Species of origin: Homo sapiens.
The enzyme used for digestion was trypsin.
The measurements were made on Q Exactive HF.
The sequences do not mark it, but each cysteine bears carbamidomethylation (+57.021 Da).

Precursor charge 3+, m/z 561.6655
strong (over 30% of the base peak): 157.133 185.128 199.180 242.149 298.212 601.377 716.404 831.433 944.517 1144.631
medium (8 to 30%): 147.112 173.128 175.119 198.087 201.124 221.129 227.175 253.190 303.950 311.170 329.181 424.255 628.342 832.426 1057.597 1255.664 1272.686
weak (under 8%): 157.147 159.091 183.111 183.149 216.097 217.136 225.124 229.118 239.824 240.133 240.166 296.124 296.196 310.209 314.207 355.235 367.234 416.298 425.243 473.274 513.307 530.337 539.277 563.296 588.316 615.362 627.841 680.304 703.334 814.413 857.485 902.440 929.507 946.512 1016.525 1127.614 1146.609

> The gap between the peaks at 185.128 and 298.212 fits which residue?
They sit 113.084 apart, and that matches leucine or isoleucine (L/I) (residue mass 113.084).

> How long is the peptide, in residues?
Residues: 15.

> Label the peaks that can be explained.
y1 +K: 147.11
y3 +LR: 416.30
y4 +N: 530.34
y5 +A: 601.38
y6 +D: 716.40
y7 +D: 831.43
y8 +L: 944.52
y9 +L: 1057.60
y10 +S: 1144.63
y11 +Q: 1272.69
b2 +IA: 185.13
b3 +L: 298.21
y7-NH3: 814.41
y10-NH3: 1127.61
y11-NH3: 1255.66
y11-H2O++: 627.84
a2: 157.13
int(SL-CO): 173.13
int(SL-H2O): 183.11
int(QS-H2O): 198.09
int(LL-CO): 199.18
int(SL): 201.12
int(QS): 216.10
int(LL): 227.18
int(LD): 229.12
int(LQ): 242.15
int(SLL-H2O): 296.20
int(LQS-H2O): 311.17
int(SLL): 314.21
int(LQS): 329.18
int(LLQ): 355.24

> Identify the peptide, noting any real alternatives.
IALLQSLLDDANLRK
Reliability: 0.99

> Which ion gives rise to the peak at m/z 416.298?
The peak at m/z 416.298 is the ion y3, which here means the last 3 residues (LRK), charge 1+.

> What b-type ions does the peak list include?
b2 and b3.

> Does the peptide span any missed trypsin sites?
1 (after R14).

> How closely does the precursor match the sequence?
+1.2 ppm, based on a calculated m/z of 561.6648.